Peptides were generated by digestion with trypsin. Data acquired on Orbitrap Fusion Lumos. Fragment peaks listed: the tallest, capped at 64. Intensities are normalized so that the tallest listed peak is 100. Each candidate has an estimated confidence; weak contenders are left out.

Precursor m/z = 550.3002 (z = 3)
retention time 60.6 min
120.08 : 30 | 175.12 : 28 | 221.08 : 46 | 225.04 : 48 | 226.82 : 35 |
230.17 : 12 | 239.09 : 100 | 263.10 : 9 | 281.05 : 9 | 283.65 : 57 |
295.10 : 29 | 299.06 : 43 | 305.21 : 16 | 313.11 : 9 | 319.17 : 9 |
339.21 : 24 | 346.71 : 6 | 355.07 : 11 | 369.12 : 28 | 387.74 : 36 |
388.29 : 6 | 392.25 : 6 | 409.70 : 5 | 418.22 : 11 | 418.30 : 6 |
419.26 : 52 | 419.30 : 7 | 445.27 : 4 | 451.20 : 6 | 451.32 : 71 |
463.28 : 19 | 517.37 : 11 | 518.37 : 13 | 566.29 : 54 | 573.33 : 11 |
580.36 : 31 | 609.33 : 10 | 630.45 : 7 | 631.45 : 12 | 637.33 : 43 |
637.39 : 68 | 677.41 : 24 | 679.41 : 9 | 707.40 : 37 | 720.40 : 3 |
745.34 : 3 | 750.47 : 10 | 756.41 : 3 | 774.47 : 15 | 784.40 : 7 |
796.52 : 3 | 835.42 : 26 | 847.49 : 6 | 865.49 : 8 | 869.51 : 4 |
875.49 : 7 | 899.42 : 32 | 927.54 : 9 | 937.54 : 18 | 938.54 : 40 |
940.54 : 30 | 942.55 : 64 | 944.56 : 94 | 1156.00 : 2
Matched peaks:
ion	m/z
y1	451.32
y2	580.36
y3	637.39
y4	750.47
y5	865.49
b1	419.26
b2	566.29
b3	637.33
b4	784.40
b5	899.42
b3-CH4SO	573.33
b4-CH4SO	720.40
b5-CH4SO	835.42
a3	609.33
a4	756.41
immonium F	120.08
intact tag	305.21
Proposed sequence: [TMTpro]-NM[Oxidation]AFDLGEK[TMTpro]
Assignment confidence: almost certain, 99%
Alternative assignments: none found
PTMs: a TMTpro tag on the N-terminus, oxidation on M2 and a TMTpro tag on K9
Theoretical neutral mass: 1647.8787 Da
Intensity explained: 32%
Cleavages seen: 8 of 8
Precursor neutral mass: 1647.879 Da
Further peaks fit a co-eluting peptide: [TMTpro]-SAPFPAPPEK[TMTpro] [z=3] - b2 463.28, y3 677.41, b4 707.40, y4 774.47, b6 875.49, y6 942.55